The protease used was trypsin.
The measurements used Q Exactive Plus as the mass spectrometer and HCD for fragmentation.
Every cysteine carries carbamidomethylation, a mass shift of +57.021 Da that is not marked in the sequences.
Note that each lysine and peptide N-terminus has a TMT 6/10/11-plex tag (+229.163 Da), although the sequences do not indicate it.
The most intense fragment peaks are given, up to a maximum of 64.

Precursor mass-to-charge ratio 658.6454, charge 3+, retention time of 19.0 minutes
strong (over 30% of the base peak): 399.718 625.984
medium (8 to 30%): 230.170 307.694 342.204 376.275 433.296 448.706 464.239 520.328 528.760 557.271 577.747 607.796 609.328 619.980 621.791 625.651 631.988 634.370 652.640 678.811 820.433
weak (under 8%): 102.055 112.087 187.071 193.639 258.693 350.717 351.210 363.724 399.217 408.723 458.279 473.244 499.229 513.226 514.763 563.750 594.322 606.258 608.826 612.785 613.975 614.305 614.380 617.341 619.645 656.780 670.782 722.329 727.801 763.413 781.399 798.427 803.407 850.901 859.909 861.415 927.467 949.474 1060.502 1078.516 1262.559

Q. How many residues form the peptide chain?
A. Residues: 13.

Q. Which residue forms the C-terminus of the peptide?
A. Lysine, K.

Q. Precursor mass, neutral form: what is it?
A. That works out to 1972.914 Da: (m/z − 1.00728) × 3.

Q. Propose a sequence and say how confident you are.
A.
1. RLDS(+79.97)DEEGENSGK - secure

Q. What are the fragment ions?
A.
m/z 102.055: imm E
m/z 112.087: imm R-NH3
m/z 187.071: int. EG
m/z 193.639: b1^2
m/z 230.170: tag ion
m/z 307.694: b3^2
m/z 342.204: b4-H3PO4^2
m/z 376.275: y1
m/z 399.718: b5-H3PO4^2
m/z 433.296: y2
m/z 448.706: b5^2
m/z 464.239: b6-H3PO4^2
m/z 513.226: b6^2
m/z 520.328: y3
m/z 528.760: b7-H3PO4^2
m/z 557.271: b8-H3PO4^2
m/z 577.747: b7^2
m/z 606.258: b8^2
m/z 614.380: b3
m/z 617.341: y4-NH3
m/z 621.791: b9-H3PO4^2
m/z 625.984: parent-H3PO4^3
m/z 634.370: y4
m/z 652.640: parent-H2O^3
m/z 670.782: b9^2
m/z 678.811: b10-H3PO4^2
m/z 722.329: b11-H3PO4^2
m/z 727.801: b10^2
m/z 763.413: y5
m/z 798.427: b5-H3PO4
m/z 803.407: y6-NH3
m/z 820.433: y6
m/z 927.467: b6-H3PO4
m/z 949.474: y7
m/z 1060.502: y8-H2O
m/z 1078.516: y8
m/z 1262.559: y10-H3PO4